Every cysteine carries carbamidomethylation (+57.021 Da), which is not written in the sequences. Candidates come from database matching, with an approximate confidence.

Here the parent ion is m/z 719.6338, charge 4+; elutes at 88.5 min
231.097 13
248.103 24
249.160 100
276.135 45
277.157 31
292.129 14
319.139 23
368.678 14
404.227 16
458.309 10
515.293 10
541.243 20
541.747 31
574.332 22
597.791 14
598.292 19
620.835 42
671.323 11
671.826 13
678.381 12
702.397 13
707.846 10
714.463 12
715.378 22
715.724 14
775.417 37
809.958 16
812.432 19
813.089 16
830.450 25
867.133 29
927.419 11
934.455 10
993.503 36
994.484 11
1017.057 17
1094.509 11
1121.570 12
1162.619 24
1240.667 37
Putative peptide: YIFQYQSDVIHKIPNEAN[Deamidated]KQIGLR (likely, 65%) or YIFQYQSDVIHKIPN[Deamidated]EANKQIGLR (unlikely, 20%) or other (unlikely, 15%)
Source protein: Vitellogenin (NEMVEDRAFT_v1g205229, A7S177)
Taxon: Nematostella vectensis
Fragment annotation (best match):
231.097 13 ?
248.103 24 ?
249.160 100 a2
276.135 45 internal-FQ
277.157 31 b2
292.129 14 internal-QY
319.139 23 ?
368.678 14 ?
404.227 16 ?
458.309 10 y4
515.293 10 y9++
541.243 20 ?
541.747 31 ?
574.332 22 ?
597.791 14 ?
598.292 19 ?
620.835 42 y11++
671.323 11 ?
671.826 13 ?
678.381 12 y18+++
702.397 13 ?
707.846 10 ?
714.463 12 y6
715.378 22 p-NH3++++
715.724 14 ?
775.417 37 y20+++
809.958 16 y14++
812.432 19 ?
813.089 16 ?
830.450 25 ?
867.133 29 y22+++
927.419 11 ?
934.455 10 ?
993.503 36 ?
994.484 11 ?
1017.057 17 y18++
1094.509 11 ?
1121.570 12 ?
1162.619 24 y20++
1240.667 37 y11

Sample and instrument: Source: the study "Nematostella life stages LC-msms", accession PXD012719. Sample species: Nematostella vectensis. The proteins underwent trypsin digestion. Instrument: Q Exactive (fragmentation by HCD).